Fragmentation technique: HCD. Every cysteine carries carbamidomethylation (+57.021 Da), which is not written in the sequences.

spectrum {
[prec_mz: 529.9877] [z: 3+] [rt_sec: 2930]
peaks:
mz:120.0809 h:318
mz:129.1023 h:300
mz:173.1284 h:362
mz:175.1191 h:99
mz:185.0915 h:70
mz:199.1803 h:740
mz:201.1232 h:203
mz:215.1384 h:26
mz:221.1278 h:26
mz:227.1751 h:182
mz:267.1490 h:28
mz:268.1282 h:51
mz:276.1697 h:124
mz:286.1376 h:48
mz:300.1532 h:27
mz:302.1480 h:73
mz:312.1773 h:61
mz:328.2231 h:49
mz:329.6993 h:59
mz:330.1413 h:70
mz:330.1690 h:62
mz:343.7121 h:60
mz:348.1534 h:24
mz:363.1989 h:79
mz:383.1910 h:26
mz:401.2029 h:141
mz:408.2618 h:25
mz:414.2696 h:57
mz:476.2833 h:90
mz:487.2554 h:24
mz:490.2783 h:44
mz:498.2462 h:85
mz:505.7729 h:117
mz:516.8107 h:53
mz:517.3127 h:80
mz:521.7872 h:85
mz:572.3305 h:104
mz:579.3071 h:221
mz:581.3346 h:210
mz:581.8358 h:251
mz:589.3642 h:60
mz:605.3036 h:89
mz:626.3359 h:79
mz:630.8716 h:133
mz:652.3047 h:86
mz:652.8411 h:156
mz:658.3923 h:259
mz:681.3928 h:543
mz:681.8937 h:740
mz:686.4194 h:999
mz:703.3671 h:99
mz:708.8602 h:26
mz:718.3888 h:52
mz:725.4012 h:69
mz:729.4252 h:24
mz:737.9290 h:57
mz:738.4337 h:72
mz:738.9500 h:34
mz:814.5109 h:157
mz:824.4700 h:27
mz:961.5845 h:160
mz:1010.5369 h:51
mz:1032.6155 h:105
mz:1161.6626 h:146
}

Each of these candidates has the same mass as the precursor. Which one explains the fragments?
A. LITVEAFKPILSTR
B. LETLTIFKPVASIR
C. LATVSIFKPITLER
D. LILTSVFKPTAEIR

Answer: A
Ion types: b and y; matched: 18 for A, 2 for B, 2 for C and 4 for D.

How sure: firm, 99%
Fragment annotation: [(120.0809, "imm F"), (173.1284, "internal TV-CO"), (175.1191, "y1"), (199.1803, "a2"), (201.1232, "internal TV"), (215.1384, "internal IT"), (227.1751, "b2"), (276.1697, "y2"), (300.1532, "internal VEA"), (328.2231, "b3"), (343.7121, "y6 2+"), (348.1534, "internal EAF"), (363.1989, "y3"), (401.2029, "internal TVEA"), (476.2833, "y4"), (516.8107, "y9 2+"), (581.3346, "y10 2+"), (581.8358, "y10 2+ isotope"), (589.3642, "y5"), (630.8716, "y11 2+"), (681.3928, "y12 2+"), (681.8937, "y12 2+ isotope"), (686.4194, "y6"), (729.4252, "y13-NH3 2+"), (737.9290, "y13 2+"), (738.4337, "y13 2+ isotope"), (814.5109, "y7"), (961.5845, "y8"), (1032.6155, "y9"), (1161.6626, "y10")]